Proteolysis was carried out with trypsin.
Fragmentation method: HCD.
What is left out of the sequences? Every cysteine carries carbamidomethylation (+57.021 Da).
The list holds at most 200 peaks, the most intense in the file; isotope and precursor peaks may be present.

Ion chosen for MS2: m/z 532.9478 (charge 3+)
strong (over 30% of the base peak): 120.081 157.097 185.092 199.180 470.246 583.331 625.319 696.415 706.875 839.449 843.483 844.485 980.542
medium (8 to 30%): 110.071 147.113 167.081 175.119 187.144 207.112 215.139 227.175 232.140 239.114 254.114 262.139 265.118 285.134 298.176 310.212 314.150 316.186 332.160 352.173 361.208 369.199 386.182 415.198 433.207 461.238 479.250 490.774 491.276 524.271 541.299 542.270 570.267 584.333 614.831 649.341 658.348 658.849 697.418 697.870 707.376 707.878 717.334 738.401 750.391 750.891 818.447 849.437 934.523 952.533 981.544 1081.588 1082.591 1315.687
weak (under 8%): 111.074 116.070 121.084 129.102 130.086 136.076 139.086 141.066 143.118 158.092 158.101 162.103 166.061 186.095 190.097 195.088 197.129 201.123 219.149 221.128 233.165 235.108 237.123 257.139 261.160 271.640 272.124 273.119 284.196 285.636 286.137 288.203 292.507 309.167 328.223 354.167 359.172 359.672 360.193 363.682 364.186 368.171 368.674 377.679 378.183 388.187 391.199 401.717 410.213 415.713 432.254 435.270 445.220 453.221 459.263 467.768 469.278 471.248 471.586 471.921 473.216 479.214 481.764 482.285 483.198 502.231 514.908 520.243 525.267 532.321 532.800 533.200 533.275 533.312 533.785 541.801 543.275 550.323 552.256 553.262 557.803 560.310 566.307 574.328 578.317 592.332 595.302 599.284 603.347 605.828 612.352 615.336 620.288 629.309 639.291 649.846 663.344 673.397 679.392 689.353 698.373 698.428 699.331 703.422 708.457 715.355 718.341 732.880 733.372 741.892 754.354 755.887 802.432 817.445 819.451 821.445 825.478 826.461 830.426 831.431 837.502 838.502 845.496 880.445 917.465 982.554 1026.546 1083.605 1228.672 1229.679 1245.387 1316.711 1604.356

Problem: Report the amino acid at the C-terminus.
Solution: R (arginine).

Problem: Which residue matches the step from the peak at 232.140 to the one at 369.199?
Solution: Between the peaks lies a gap of 137.059, matching histidine (H), for which the residue mass is 137.059.

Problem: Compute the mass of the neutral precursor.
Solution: (m/z − 1.00728) × 3 = 1595.822 Da.

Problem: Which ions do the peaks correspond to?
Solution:
  175.12 y1+
  232.14 y2+
  369.20 y3+
  470.25 y4+
  583.33 y5+
  696.42 y6+
  843.48 y7+
  980.54 y8+
  490.77 y8++
  1081.59 y9+
  541.30 y9++
  1315.69 y11+
  658.35 y11++
  706.88 y12++
  471.59 y12+++
  750.39 y13++
  185.09 b2+
  754.35 b7+
  377.68 b7++
  158.09 y1-NH3+
  352.17 y3-NH3+
  453.22 y4-NH3+
  566.31 y5-NH3+
  679.39 y6-NH3+
  825.48 y7-H2O+
  826.46 y7-NH3+
  481.76 y8-H2O++
  649.34 y11-H2O++
  697.87 y12-H2O++
  167.08 b2-H2O+
  599.28 b6-H2O+
  157.10 a2+
  187.14 int LT-CO
  195.09 int HG
  197.13 int LT-H2O
  199.18 int LL-CO
  207.11 int SF-CO
  215.14 int LT
  227.18 int LL
  233.17 int FL-CO
  235.11 int SF
  239.11 int TH
  254.11 int SPS-H2O
  257.14 int HF-CO
  261.16 int FL
  272.12 int SPS
  285.13 int HF
  310.21 int LLT-H2O
  314.15 int PSF-H2O
  328.22 int LLT
  332.16 int PSF
  368.17 int FTH-H2O
  386.18 int FTH
  433.21 int PSFT
  473.22 int SFTH
  570.27 int PSFTH
  717.33 int PSFTHF
  110.07 Imm-H
  120.08 Imm-F
  111.07 Imm-H M+1
  121.08 Imm-F M+1
  158.10 a2+ M+1
  186.10 b2+ M+1
  286.14 int HF M+1
  378.18 b7++ M+1
  471.25 y4+ M+1
  471.92 y12+++ M+1
  491.28 y8++ M+1
  541.80 y9++ M+1
  584.33 y5+ M+1
  649.85 y11-H2O++ M+1
  658.85 y11++ M+1
  697.42 y6+ M+1
  698.37 y12-H2O++ M+1
  707.38 y12++ M+1
  707.88 y12++ M+2
  718.34 int PSFTHF M+1
  750.89 y13++ M+1
  844.49 y7+ M+1
  845.50 y7+ M+2
  981.54 y8+ M+1
  982.55 y8+ M+2
  1082.59 y9+ M+1

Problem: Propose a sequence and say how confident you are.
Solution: PSPSFTHFLLTHGR - 99%